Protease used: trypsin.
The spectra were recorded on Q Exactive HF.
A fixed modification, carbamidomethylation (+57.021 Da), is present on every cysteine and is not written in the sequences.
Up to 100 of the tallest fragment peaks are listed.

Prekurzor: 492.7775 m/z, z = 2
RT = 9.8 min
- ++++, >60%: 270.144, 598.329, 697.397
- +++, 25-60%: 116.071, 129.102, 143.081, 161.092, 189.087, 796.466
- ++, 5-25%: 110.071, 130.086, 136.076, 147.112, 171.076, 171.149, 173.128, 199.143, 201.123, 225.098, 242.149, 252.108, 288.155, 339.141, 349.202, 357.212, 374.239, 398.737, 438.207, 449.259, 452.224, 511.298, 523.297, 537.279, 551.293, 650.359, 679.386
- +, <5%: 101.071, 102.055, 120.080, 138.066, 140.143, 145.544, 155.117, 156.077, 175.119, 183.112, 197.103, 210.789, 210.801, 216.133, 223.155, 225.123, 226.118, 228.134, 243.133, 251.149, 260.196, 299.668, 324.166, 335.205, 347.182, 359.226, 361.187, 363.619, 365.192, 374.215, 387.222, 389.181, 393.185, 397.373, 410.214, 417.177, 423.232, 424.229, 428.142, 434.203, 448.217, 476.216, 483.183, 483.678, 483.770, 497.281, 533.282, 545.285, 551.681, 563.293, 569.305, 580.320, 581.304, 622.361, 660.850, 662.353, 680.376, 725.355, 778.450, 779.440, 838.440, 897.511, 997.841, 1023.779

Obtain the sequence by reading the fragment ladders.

The precursor at m/z 492.7775, charge 2+, has a neutral mass of 983.540 Da.

y series, read from the C-terminus, starting from water plus a proton (19.018):
y1 147.112: +128.094 = K
y2 260.196: +113.084 = L/I
y3 374.239: +114.043 = N
y4 511.298: +137.059 = H
y5 598.329: +87.031 = S
y6 697.397: +99.068 = V
y7 796.466: +99.069 = V
y8 897.511: +101.045 = T
Subtract the last y ion from the whole peptide (MH+): 87.04 = S

b series, N-terminal end first, starting from the mass of a proton (1.007):
b2 189.087: +188.080 = perhaps G + M, or S + T (order unknown)
b3 288.155: +99.068 = V
b4 387.222: +99.067 = V
b(n) 725.355: +338.133 = residues left unassigned
b(n) 838.440: +113.085 = L/I
Mass difference, last b ion to MH+ minus H2O: 128.10 = K

The match is the peptide STVVSHNLK. Its calculated mass is 983.540 Da. Telling L from I takes more than these masses.

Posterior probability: 99%
Fragment ions: 110.071 is immonium H, 129.102 is y1-H2O+, 130.086 is y1-NH3+, 147.112 is y1+, 161.092 is a2+, 171.076 is b2-H2O+, 171.149 is internal VV-CO, 173.128 is internal TV-CO, 183.112 is internal TV-H2O, 189.087 is b2+, 197.103 is internal SH-CO, 199.143 is internal VV, 201.123 is internal TV, 225.098 is internal SH, 228.134 is internal NL, 252.108 is internal HN, 260.196 is y2+, 270.144 is b3-H2O+, 288.155 is b3+, 299.668 is y5++, 324.166 is internal VSH, 339.141 is internal SHN, 349.202 is y6++, 357.212 is y3-NH3+, 359.226 is a4+, 365.192 is internal HNL, 374.239 is y3+, 387.222 is b4+, 398.737 is y7++, 423.232 is internal VVSH, 438.207 is internal VSHN, 449.259 is y8++, 452.224 is internal SHNL, 483.770 is prec-H2O++, 511.298 is y4+, 580.320 is y5-H2O+, 581.304 is y5-NH3+, 598.329 is y5+, 679.386 is y6-H2O+, 680.376 is y6-NH3+, 697.397 is y6+, 725.355 is b7+, 778.450 is y7-H2O+, 779.440 is y7-NH3+, 796.466 is y7+, 838.440 is b8+, 897.511 is y8+